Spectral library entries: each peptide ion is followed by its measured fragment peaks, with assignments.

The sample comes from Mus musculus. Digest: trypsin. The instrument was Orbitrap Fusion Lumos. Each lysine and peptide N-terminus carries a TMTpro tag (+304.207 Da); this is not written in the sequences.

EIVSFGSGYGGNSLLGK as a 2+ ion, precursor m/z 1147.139
230.170 25
232.176 6
305.214 19 cleaved tag
388.288 8
406.261 16 a1
434.256 100 b1
451.319 33 y1
508.341 84 y2
519.345 18 a2
547.340 81 b2
618.413 9 a3
621.425 41 y3
646.409 70 b3
715.430 12 b4-H2O
733.440 40 b4
734.509 13 y4
821.539 17 y5
852.513 9 a5
862.498 14 b5-H2O
880.509 16 b5
935.584 9 y6
937.529 15 b6
992.603 9 y7
1024.561 15 b7
1049.626 23 y8
1081.583 15 b8
1212.689 7 y9
1216.649 9 a9
1244.646 14 b9
1269.711 13 y10
1356.743 6 y11
1358.692 6 b11
1413.763 21 y12
1472.730 9 b12
1559.767 8 b13
1560.799 11
1647.866 14 y14
1672.849 8 b14
1785.930 7 b15
2276.251 8
Estimated probability: 99%

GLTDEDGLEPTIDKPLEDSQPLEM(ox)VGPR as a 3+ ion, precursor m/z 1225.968
175.118 20 y1
230.169 32
329.193 16 y3
362.234 18 b1
388.286 23
511.300 20 y5-CH4SO
575.297 17 y5
660.316 16
691.393 51 b4
820.434 24 b5
850.474 40 y8-CH4SO
914.474 26 y8
935.461 83 b6
992.478 25 b7
1065.560 86 y10-CH4SO
1105.561 36 b8
1129.562 34 y10
1180.591 20 y11-CH4SO
1189.642 20
1190.143 47
1199.294 27
1204.632 20 precursor-CH4SO 3+
1217.151 21
1220.636 16
1222.143 40
1234.608 92 b9
1519.770 65 y14-CH4SO
1583.762 21 y14
1660.812 24 b13
1711.868 16
1716.691 17
1728.870 16
1752.906 16
1952.072 56 y15-CH4SO
2016.070 21 y15
2093.124 25 b14
3452.725 23
3457.784 25
3520.788 21
3612.880 100
Estimated probability: 99%

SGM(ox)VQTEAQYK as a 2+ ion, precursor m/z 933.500
138.055 50
144.065 18
149.208 11
186.076 17
204.086 17
230.170 44
233.180 23
305.214 35 cleaved tag
388.289 18
392.246 29 b1
449.268 13 b2
451.320 100 y1
532.305 21 b3-CH4SO
577.361 20
596.304 17 b3
603.376 12
605.395 13
614.383 46 y2
631.374 26 b4-CH4SO
662.415 12
725.418 14 y3-NH3
742.442 30 y3
759.433 32 b5-CH4SO
813.479 35 y4
823.432 14 b5
869.934 16
915.523 35
942.526 20 y5
989.521 33 b7-CH4SO
1043.567 24 y6
1053.521 19 b7
1060.562 30 b8-CH4SO
1097.566 12
1171.630 18 y7
1188.610 15
1623.846 11
1640.863 25
1641.859 64
1705.869 11
1801.998 93
Estimated probability: 99%